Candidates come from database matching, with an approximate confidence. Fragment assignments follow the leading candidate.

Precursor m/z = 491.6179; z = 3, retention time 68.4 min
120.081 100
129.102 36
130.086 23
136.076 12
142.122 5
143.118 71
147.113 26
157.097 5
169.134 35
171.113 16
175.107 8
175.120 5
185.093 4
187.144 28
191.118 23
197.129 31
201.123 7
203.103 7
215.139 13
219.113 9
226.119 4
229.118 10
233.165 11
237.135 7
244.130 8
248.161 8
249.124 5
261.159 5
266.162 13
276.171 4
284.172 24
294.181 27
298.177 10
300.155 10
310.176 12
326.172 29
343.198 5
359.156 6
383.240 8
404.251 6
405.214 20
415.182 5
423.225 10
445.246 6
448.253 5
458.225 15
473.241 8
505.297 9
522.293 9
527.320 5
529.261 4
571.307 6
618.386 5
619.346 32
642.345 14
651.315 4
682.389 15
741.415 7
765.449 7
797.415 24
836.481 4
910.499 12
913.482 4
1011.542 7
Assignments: y1 +K at 147.113 | y2 +F at 294.181 | y3 +E at 423.225 | y4 +V at 522.293 | y5 +P at 619.346 | y5++ at 310.176 | b3 +VDK at 343.198 | b4 +D at 458.225 | b5 +I at 571.307 | b6 +A at 642.345 | b7 +V at 741.415 | y1-H2O at 129.102 | y1-NH3 at 130.086 | y2-H2O at 276.171 | y3-H2O at 405.214 | b3-NH3 at 326.172 | b8-H2O at 836.481 | internal-DIA at 300.155 | internal-DKD at 359.156 | internal-PVEF at 473.241 | imm. F at 120.081
Proposed peptide: VDKDIAVIPVEFK - 99%
Mods: none | Cleavages seen: 10 of 12 | Species: Treponema denticola | Order not shown by the fragments: V1-K3

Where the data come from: Biological source: Treponema denticola ATCC 35405. The sample: strain: ATCC 35405. Digestion: trypsin. Fragment spectra were generated by HCD and measured on Q Exactive.